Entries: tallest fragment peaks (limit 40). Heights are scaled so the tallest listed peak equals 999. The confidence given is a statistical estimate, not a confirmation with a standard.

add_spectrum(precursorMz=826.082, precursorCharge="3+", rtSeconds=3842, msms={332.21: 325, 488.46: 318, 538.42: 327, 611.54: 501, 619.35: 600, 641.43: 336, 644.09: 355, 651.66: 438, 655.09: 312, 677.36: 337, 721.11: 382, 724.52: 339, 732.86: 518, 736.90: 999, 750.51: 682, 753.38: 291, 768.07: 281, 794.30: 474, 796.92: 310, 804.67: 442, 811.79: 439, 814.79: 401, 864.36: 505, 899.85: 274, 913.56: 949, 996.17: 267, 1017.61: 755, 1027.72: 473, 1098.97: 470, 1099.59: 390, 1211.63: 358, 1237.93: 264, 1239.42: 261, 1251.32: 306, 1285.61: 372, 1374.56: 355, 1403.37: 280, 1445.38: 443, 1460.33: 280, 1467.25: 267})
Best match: YVNYPNSGSVSAYGPGLVYGVANK - 90%
Molecular formula: C113H166N28O35; Calculated monoisotopic mass: 2475.2070 Da; Cleavages seen: 7 of 23; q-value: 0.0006; Protein match: Filamin-B (FLNB, O75369); Location: 1815-1838; Taxon: Homo sapiens; Measured neutral mass: 2475.224 Da; Termini: one end was not made by the enzyme; Order taken from the database: Y1-S11, Y13-G14, P15-L17, G20-V21, A22-K24
Fragment assignments:
332.21 y3
488.46 y5
651.66 y6
750.51 y7
1017.61 y10
1237.93 y12
655.09 y13(2+)
1239.42 b12
864.36 b17(2+)
913.56 b18(2+)
611.54 b12-H2O(2+)
619.35 y12(2+) or b5-H2O

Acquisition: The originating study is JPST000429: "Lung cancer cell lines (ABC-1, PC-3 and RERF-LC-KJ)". The analysed material came from Homo sapiens. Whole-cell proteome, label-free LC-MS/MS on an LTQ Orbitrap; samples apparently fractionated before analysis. Experimental condition: strain: ABC-1; material: cells; health: lung adenocarcinoma. enzyme=trypsin. Note that the data were acquired on LTQ Orbitrap with CID fragmentation. Fragment tolerance: 0.5 m/z.